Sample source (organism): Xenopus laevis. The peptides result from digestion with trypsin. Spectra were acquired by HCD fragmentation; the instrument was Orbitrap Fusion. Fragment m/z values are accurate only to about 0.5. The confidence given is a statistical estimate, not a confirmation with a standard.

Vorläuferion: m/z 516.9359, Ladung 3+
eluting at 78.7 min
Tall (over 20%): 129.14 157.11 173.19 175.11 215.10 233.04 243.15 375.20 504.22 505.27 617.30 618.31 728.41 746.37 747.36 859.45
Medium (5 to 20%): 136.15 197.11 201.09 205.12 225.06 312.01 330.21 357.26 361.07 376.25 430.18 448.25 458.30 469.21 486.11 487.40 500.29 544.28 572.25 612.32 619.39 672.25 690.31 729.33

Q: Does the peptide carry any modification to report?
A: No modification to report.

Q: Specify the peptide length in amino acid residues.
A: The peptide is 13 residues long.

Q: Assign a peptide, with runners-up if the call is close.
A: TMQSLEIELESLR, 99%

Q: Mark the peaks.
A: 175.11 is y1; 375.20 is y3; 504.22 is y4; 617.30 is y5; 746.37 is y6; 859.45 is y7; 233.04 is b2; 361.07 is b3; 448.25 is b4; 690.31 is b6; 157.11 is y1-H2O; 728.41 is y6-H2O; 215.10 is b2-H2O; 544.28 is b5-NH3; 672.25 is b6-H2O; 205.12 is a2; 430.18 is y7++ or b4-H2O; 376.25 is y3 isotope; 505.27 is y4 isotope; 618.31 is y5 isotope; 729.33 is y6-H2O isotope; 747.36 is y6 isotope

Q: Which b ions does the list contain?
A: b2, b3, b4 and b6.

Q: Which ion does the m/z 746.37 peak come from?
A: The m/z 746.37 peak is y6, meaning the last 6 residues (ELESLR), charge 1+.